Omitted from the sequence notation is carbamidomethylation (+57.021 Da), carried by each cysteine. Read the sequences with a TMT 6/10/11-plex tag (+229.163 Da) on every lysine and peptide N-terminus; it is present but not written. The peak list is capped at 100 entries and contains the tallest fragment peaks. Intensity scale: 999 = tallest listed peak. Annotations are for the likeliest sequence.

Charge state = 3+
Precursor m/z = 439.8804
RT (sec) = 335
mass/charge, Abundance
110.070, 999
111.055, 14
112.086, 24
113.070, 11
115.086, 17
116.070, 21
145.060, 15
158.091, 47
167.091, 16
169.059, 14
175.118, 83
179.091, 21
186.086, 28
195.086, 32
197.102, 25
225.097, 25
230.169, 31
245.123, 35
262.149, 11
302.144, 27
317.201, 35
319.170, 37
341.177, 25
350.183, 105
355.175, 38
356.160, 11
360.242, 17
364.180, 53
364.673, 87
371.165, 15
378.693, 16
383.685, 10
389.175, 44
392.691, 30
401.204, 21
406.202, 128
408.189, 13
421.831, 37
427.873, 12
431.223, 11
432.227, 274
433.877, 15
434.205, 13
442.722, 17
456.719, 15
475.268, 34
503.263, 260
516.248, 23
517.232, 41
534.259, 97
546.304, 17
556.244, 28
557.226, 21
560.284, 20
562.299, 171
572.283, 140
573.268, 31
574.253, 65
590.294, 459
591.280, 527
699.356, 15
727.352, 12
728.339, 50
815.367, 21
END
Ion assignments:
mz,ion
110.07,imm. H
112.09,imm. R-NH3
145.06,int SG
158.09,y1-NH3
167.09,int HG-CO
175.12,y1
186.09,int GQ
195.09,int HG
197.10,int SH-CO
225.10,int SH
230.17,cleaved tag
245.12,y2-NH3
262.15,y2
302.14,y3-NH3
317.20,b1
319.17,y3
355.18,b5-H2O++
356.16,y7-NH3++
364.18,b5++
364.67,y7++
383.69,b6-H2O++
389.18,y4-NH3
392.69,b6++
406.20,y4
408.19,y8++
432.23,b2
433.88,p-H2O+++
434.21,p-NH3+++
456.72,b7++
475.27,a3
503.26,b3
516.25,y5-H2O
517.23,y5-NH3
534.26,y5
562.30,a4
572.28,b4-H2O
573.27,y6-H2O
574.25,y6-NH3
590.29,b4
591.28,y6
699.36,a5
727.35,b5
728.34,y7
815.37,y8
Best match: SDASHGQSGSR - secure
Error: -5.9 ppm | Cleavages seen: 10 of 10 | Precursor neutral mass: 1316.619 Da | Residues the ladder does not order: none

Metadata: The peptides come from proteins digested with trypsin. Fragment ions were generated by HCD.